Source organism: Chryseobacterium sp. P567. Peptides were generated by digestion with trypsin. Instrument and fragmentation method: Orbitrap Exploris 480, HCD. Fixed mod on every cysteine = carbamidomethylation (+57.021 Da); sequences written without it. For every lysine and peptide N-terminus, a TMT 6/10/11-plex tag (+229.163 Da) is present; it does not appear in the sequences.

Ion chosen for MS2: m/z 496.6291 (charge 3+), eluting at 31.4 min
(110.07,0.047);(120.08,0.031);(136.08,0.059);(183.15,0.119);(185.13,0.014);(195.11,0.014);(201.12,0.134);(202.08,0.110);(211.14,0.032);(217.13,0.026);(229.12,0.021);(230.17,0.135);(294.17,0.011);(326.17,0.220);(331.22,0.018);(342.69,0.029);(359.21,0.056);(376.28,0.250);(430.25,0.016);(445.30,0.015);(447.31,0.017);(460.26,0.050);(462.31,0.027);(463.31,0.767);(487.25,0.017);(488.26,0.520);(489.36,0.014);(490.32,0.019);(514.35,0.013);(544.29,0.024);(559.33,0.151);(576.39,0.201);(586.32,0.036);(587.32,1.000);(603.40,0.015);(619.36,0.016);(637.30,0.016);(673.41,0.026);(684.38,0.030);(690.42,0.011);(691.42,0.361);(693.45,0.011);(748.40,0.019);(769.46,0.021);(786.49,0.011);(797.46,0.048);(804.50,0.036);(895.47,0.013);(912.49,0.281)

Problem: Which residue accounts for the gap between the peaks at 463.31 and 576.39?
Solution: Observed difference: 113.08. Matching residue: leucine or isoleucine (L/I). Residue mass: 113.08.

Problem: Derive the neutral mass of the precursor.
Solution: 1486.865 Da = 3 × (m/z − 1.00728).

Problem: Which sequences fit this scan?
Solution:
  EEVPIDISK: near certain

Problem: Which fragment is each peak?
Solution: y(1) 376.28 | y(2) 463.31 | y(3) 576.39 | y(4) 691.42 | y(5) 804.50 | b(1) 359.21 | b(2) 488.26 | b(3) 587.32 | b(4) 684.38 | b(5) 797.46 | b(6) 912.49 | y(2)-H2O 445.30 | y(4)-H2O 673.41 | y(5)-H2O 786.49 | a(1) 331.22 | a(2) 460.26 | a(3) 559.33 | a(5) 769.46 | internal-PI-CO 183.15 | internal-IS 201.12 | internal-PI 211.14 | internal-EV 229.12 | internal-EVP 326.17 | tag ion 230.17